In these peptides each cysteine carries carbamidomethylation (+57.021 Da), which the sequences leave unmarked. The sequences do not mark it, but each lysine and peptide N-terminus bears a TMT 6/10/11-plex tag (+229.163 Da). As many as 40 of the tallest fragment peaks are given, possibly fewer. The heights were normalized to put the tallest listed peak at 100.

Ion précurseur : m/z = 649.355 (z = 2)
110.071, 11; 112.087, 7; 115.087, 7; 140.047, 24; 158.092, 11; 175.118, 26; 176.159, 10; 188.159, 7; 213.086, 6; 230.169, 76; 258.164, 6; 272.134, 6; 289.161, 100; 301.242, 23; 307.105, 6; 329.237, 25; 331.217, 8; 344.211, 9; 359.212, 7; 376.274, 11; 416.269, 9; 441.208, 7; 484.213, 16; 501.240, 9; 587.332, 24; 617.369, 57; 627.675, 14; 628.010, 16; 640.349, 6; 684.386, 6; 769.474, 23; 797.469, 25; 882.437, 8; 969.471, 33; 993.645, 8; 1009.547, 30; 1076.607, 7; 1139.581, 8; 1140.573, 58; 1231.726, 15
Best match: VSGGGPLPDGGR - 99%
Modifications: only the fixed ones
Molecular formula: C52[13C]4H93N16[15N]O18
Matched intensity: 61%
Cleavages seen: 7 of 11
Protein: Hemicentin-1-like von Willebrand factor A domain-containing protein (NEMVEDRAFT_v1g242345, A7S2A9)
Location: 55-66
Organism: Nematostella vectensis
Order not shown by the fragments: P8-D9
Marked peaks: y1 175.118; y3 289.161; y5 501.240; y10 882.437; y11 969.471; b1 329.237; b2 416.269; b5 587.332; b6 684.386; b7 797.469; b9 1009.547; y1-NH3 158.092; y3-NH3 272.134; y5-NH3 484.213; a1 301.242; a7 769.474; prec-H2O^2+ 640.349; PD internal 213.086; imm. R-NH3 112.087; cleaved tag 230.169

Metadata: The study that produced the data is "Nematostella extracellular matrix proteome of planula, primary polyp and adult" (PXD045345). Organism of origin: Nematostella vectensis. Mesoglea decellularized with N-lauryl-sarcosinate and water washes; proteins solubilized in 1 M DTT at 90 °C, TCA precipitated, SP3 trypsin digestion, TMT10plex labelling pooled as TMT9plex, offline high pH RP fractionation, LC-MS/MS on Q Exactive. Recorded for this sample: material: decellularized mesoglea (extracellular matrix). The sample was digested using trypsin. Acquisition instrument: Q Exactive.